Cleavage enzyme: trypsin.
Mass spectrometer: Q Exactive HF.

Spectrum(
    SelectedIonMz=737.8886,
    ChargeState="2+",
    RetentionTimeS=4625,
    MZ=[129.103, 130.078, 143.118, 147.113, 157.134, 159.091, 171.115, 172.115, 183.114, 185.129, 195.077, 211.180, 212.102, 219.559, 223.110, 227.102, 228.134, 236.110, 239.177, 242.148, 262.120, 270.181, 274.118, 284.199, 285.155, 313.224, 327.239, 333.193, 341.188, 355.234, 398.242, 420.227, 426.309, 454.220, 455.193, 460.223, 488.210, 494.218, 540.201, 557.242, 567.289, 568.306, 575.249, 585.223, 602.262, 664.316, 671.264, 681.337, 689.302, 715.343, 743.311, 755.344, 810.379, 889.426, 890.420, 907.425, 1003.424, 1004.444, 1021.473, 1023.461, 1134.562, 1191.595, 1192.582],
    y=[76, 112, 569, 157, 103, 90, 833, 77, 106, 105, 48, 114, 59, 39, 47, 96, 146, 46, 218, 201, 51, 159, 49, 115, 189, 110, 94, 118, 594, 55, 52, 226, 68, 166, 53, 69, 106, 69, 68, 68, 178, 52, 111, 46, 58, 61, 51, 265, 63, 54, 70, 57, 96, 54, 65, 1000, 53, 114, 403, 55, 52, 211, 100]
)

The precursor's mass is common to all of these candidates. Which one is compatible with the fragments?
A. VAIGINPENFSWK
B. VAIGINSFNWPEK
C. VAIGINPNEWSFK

The answer is A. Matched b and y ions stand at 13 for A, 8 for B and 10 for C.

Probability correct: 0.99
Fragment annotation:
| m/z | ion |
|---|---|
| 129.10 | y1-H2O+ |
| 143.12 | a2+ |
| 147.11 | y1+ |
| 157.13 | internal-AI-CO |
| 159.09 | imm(W) |
| 171.12 | b2+ |
| 185.13 | internal-AI |
| 212.10 | internal-NP |
| 227.10 | internal-PE |
| 228.13 | internal-IN |
| 262.12 | internal-NF |
| 274.12 | internal-SW |
| 284.20 | b3+ |
| 285.16 | internal-GIN |
| 333.19 | y2+ |
| 355.23 | internal-AIGI |
| 398.24 | internal-IGIN |
| 420.23 | y3+ |
| 454.22 | y7++ |
| 455.19 | internal-NPEN |
| 567.29 | y4+ |
| 575.25 | internal-PENFS |
| 664.32 | y5-NH3+ |
| 681.34 | y5+ |
| 810.38 | y6+ |
| 889.43 | y7-H2O+ |
| 907.43 | y7+ |
| 1004.44 | y8-NH3+ |
| 1021.47 | y8+ |
| 1134.56 | y9+ |
| 1191.60 | y10+ |